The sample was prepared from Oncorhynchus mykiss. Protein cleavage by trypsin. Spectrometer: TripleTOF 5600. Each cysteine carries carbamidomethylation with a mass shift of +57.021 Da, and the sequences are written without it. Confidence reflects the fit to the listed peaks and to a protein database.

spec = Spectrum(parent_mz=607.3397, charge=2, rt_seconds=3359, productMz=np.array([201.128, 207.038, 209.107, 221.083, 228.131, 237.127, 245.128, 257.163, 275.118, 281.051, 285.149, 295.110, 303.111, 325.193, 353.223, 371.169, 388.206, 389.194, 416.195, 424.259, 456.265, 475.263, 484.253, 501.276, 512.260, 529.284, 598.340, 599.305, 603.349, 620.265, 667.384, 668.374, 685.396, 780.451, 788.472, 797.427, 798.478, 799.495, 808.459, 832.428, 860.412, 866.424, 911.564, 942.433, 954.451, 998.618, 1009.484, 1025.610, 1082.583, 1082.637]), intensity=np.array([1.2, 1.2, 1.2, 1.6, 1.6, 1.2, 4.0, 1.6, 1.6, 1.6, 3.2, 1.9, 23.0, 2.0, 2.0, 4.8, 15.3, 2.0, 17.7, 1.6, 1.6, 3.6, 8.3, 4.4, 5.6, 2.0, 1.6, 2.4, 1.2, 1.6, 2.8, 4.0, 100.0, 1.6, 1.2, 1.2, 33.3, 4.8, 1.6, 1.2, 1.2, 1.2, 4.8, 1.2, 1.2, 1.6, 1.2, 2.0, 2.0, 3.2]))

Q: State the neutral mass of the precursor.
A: In daltons, 1212.665, from (m/z − 1.00728) × 2.

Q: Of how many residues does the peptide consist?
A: Residues: 11.

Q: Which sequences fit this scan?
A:
* MGNIIPLNVSR (99%)

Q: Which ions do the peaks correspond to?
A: 228.131 int(NI), 245.128 y2-NH3+, 275.118 a3+, 303.111 b3+, 416.195 b4+, 475.263 y4+, 512.260 b5-NH3+, 529.284 b5+, 598.340 precursor-H2O++, 667.384 y6-H2O+, 668.374 y6-NH3+, 685.396 y6+, 798.478 y7+, 911.564 y8+, 1025.610 y9+, 1082.637 y10+